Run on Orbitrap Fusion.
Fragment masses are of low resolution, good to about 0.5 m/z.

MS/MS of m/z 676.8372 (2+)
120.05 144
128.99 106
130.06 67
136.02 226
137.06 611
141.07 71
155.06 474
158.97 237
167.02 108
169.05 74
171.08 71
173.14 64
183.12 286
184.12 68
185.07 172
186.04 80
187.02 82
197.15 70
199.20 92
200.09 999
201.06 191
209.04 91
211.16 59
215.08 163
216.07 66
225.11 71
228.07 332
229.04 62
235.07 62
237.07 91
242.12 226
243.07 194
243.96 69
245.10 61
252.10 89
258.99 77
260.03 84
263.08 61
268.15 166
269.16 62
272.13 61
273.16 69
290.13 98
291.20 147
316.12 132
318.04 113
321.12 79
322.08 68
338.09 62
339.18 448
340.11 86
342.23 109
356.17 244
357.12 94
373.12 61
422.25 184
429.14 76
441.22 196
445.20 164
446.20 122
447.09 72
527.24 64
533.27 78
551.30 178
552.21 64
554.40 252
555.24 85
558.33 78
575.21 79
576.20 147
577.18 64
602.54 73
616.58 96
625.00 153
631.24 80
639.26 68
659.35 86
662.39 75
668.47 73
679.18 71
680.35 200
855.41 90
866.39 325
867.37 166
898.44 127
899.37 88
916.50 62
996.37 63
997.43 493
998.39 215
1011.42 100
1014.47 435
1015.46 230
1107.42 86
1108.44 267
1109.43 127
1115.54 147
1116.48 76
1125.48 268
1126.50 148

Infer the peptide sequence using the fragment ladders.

The precursor ion (m/z 676.8372, charge 2+) has a neutral mass of 1351.660 Da.

y ladder (C-terminus first), start = water + proton (19.018):
y? 155.06: +136.04 = a gap, left open
y? 291.20: +136.14 = a gap, left open
y? 422.25: +131.05 = M
y? 551.30: +129.05 = E
y? 680.35: +129.05 = E
y? 866.39: +186.04 = W
y? 997.43: +131.04 = M
y? 1125.48: +128.05 = K/Q
Mass difference, last y ion to MH+: 227.19 = maybe A + R, or K/Q + V, or L/I + N; order not shown

We read the b series from the N-terminus, starting from a proton (1.007):
b2 228.07: +227.06 = maybe A + R, or K/Q + V, or L/I + N; order not shown
b3 356.17: +128.10 = K/Q

These singly charged ions give only part of the sequence: [227.06](K/Q)MWEEM[136.14][136.04].

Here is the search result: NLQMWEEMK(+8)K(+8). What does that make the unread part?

Gap 227.06 -> NL (227.127)
Gap 136.14 -> K(+8) (136.109)
Gap 136.04 -> K(+8) (136.109)
Its calculated mass is 1351.660 Da, and the precursor gives 1351.660.

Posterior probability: 0.99
Explained peaks: y1-H2O (137.06), y1 (155.06), immonium W (158.97), a2 (200.09), b2-NH3 (211.16), b2 (228.07), y2-H2O (273.16), y2 (291.20), b3-H2O (338.09), b3-NH3 (339.18), b3 (356.17), y3 (422.25), y4-H2O (533.27), y4 (551.30), y4 isotope (552.21), y5-H2O (662.39), y5 (680.35), y6 (866.39), y6 isotope (867.37), y7 (997.43), y7 isotope (998.39), y8-NH3 (1108.44), y8-NH3 isotope (1109.43), y8 (1125.48), y8 isotope (1126.50)